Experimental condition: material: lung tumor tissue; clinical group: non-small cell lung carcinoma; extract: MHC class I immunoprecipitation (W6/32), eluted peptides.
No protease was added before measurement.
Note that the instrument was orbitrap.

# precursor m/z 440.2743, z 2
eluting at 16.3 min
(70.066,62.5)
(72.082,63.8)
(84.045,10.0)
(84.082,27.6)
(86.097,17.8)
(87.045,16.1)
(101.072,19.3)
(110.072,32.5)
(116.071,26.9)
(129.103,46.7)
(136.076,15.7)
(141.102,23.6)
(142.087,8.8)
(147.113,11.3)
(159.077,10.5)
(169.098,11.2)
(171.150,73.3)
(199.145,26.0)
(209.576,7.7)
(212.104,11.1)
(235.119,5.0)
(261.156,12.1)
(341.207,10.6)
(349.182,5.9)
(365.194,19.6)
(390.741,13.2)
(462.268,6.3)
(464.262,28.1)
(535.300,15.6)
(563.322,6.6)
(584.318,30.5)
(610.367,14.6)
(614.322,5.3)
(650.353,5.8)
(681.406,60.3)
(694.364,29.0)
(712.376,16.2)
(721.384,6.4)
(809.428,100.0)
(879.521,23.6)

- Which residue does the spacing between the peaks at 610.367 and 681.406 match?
  Delta = 71.039; match: alanine (A) (residue mass 71.037).

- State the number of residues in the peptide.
  It has 9 residues.

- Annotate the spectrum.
  72.082 V immonium
84.082 K-NH3 immonium
110.072 H immonium
129.103 y1-H2O
147.113 y1
171.150 a2
199.145 b2
341.207 y7++
365.194 internal VAGH
390.741 y8++
464.262 b5
610.367 y6
681.406 y7

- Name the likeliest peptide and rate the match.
  VVAGHVVAK
Est. probability: 99%
Other candidates: none

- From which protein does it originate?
  Protocadherin alpha-10 (PCDHA10, Q9Y5I2), residues 584 to 592.

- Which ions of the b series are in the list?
  b2 and b5.